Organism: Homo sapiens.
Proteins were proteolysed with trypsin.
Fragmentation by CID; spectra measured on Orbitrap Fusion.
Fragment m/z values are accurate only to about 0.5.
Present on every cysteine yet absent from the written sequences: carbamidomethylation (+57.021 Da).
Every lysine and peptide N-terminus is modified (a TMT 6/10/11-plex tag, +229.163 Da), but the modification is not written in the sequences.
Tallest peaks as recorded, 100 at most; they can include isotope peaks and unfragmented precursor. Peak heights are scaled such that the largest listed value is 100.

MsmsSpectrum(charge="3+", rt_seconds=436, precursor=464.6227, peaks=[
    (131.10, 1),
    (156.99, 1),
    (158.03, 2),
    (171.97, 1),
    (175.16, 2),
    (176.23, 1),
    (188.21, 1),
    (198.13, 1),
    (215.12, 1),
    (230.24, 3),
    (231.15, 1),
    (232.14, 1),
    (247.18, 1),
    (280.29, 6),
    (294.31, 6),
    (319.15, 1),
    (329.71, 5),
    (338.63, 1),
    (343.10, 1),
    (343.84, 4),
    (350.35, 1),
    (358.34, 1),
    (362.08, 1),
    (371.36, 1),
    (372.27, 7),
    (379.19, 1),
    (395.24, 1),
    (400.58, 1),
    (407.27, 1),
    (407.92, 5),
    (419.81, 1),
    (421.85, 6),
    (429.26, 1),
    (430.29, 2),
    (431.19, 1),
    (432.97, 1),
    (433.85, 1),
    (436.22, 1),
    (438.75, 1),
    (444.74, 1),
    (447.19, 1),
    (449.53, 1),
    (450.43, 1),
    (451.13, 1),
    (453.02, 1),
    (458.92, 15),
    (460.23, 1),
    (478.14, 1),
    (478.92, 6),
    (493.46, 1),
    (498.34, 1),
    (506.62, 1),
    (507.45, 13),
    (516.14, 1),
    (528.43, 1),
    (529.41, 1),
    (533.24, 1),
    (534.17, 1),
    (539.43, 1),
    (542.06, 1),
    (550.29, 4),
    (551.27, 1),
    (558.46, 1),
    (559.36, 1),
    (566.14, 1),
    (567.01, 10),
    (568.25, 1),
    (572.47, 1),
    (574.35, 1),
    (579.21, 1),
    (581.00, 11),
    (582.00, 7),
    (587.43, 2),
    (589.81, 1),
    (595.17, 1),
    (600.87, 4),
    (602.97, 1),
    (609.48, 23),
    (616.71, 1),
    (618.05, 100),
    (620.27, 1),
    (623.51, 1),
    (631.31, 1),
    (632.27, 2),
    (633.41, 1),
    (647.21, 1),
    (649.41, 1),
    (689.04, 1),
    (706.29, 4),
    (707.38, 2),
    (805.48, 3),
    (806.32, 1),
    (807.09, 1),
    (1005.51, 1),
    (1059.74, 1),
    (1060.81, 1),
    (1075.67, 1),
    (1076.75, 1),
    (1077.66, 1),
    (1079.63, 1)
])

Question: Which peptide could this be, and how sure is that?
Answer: KVGVNGFGR 0.99

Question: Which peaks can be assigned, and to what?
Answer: 550.29 (y5), 706.29 (y7), 805.48 (y8), 294.31 (b1++), 343.84 (b2++), 372.27 (b3++), 421.85 (b4++), 478.92 (b5++), 507.45 (b6++), 581.00 (b7++), 609.48 (b8++), 158.03 (y1-NH3), 458.92 (precursor-H2O+++), 551.27 (y5 iso1), 707.38 (y7 iso1), 806.32 (y8 iso1)